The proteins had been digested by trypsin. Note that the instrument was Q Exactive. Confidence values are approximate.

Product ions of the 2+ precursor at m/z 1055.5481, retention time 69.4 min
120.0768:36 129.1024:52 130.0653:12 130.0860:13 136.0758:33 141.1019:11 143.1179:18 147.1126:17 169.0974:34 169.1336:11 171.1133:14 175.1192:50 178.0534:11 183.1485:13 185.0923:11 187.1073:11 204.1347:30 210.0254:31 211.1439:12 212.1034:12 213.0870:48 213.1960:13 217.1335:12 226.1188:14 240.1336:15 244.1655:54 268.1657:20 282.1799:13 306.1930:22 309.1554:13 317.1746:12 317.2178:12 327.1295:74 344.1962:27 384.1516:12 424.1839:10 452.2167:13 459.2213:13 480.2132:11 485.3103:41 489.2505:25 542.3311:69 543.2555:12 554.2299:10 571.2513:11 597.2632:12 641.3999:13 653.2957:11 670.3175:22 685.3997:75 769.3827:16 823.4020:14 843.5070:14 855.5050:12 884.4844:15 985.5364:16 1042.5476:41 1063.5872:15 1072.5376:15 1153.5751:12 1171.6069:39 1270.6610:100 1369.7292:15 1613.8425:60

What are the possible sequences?
GLPDNPFVVEGTNEVGPAIGK
Est. probability: 0.99
Competing matches: nothing close

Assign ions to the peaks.
y1 at 147.1126, y2 at 204.1347, y3 at 317.2178, y5 at 485.3103, y6 at 542.3311, y7 at 641.3999, y9 at 884.4844, y10 at 985.5364, y11 at 1042.5476, y12 at 1171.6069, y13 at 1270.6610, y14 at 1369.7292, y16 at 1613.8425, b2 at 171.1133, b3 at 268.1657, y1-H2O at 129.1024, y1-NH3 at 130.0860, y2-NH3 at 187.1073, y12-H2O at 1153.5751, b5-NH3 at 480.2132, b8-NH3 at 823.4020, a2 at 143.1179, GPA internal at 226.1188, PAI internal at 282.1799, PDN internal at 327.1295, PFV internal at 344.1962, PDNP internal at 424.1839, PDNPF internal at 571.2513, PDNPFV internal at 670.3175

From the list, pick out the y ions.
y1, y2, y3, y5, y6, y7, y9, y10, y11, y12, y13, y14 and y16.

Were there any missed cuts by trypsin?
None.

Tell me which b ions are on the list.
b2 and b3.